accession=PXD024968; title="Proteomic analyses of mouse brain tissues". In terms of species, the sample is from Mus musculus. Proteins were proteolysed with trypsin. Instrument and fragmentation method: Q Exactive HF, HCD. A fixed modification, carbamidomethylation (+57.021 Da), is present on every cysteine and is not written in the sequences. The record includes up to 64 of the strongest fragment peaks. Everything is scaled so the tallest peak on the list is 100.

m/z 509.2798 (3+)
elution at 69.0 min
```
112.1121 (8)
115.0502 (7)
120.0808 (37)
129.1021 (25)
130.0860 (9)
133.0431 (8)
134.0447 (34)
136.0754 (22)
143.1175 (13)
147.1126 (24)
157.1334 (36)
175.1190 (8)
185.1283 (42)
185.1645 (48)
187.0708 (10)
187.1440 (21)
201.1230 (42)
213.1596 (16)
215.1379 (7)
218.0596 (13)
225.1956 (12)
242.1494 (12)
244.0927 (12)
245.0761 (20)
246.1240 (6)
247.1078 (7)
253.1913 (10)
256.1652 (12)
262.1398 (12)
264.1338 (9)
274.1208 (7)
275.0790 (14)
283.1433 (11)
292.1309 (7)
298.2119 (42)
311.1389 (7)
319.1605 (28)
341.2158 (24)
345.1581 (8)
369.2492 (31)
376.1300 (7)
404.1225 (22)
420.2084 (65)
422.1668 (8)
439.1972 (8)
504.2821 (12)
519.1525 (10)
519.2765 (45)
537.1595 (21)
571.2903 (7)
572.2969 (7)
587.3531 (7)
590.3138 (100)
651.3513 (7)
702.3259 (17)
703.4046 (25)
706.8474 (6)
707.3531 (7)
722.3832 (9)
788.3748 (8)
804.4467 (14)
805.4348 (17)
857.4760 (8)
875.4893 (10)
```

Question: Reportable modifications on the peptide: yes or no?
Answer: No, there is none to report.

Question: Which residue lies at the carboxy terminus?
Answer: The residue is lysine (K).

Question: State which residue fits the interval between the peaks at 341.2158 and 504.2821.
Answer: The gap is 163.0663, which matches tyrosine (Y), residue mass 163.0633.

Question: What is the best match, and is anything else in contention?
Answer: VIQYFATIAVTGDK, probability 0.99

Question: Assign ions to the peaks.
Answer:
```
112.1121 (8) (unassigned)
115.0502 (7) (unassigned)
120.0808 (37) (imm F)
129.1021 (25) (y1-H2O)
130.0860 (9) (y1-NH3)
133.0431 (8) (unassigned)
134.0447 (34) (unassigned)
136.0754 (22) (imm Y)
143.1175 (13) (unassigned)
147.1126 (24) (y1)
157.1334 (36) (IA-CO internal)
175.1190 (8) (unassigned)
185.1283 (42) (IA internal)
185.1645 (48) (a2)
187.0708 (10) (unassigned)
187.1440 (21) (TI-CO internal)
201.1230 (42) (VT internal)
213.1596 (16) (b2)
215.1379 (7) (TI internal)
218.0596 (13) (unassigned)
225.1956 (12) (unassigned)
242.1494 (12) (IQ internal)
244.0927 (12) (unassigned)
245.0761 (20) (unassigned)
246.1240 (6) (unassigned)
247.1078 (7) (unassigned)
253.1913 (10) (unassigned)
256.1652 (12) (unassigned)
262.1398 (12) (y2)
264.1338 (9) (QY-CO internal)
274.1208 (7) (unassigned)
275.0790 (14) (unassigned)
283.1433 (11) (YF-CO internal)
292.1309 (7) (QY internal)
298.2119 (42) (unassigned)
311.1389 (7) (YF internal)
319.1605 (28) (y3)
341.2158 (24) (b3)
345.1581 (8) (unassigned)
369.2492 (31) (unassigned)
376.1300 (7) (unassigned)
404.1225 (22) (unassigned)
420.2084 (65) (y4)
422.1668 (8) (unassigned)
439.1972 (8) (QYF internal)
504.2821 (12) (b4)
519.1525 (10) (unassigned)
519.2765 (45) (y5)
537.1595 (21) (unassigned)
571.2903 (7) (unassigned)
572.2969 (7) (y6-H2O)
587.3531 (7) (unassigned)
590.3138 (100) (y6)
651.3513 (7) (b5)
702.3259 (17) (unassigned)
703.4046 (25) (y7)
706.8474 (6) (unassigned)
707.3531 (7) (unassigned)
722.3832 (9) (b6)
788.3748 (8) (unassigned)
804.4467 (14) (y8)
805.4348 (17) (unassigned)
857.4760 (8) (y9-H2O)
875.4893 (10) (y9)
```

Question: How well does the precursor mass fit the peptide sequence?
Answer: Using the theoretical m/z of 509.2802, one obtains an error of -0.8 ppm.

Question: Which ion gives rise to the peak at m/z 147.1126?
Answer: m/z 147.1126 is labelled y1, which refers to the last residue (K), charge 1+.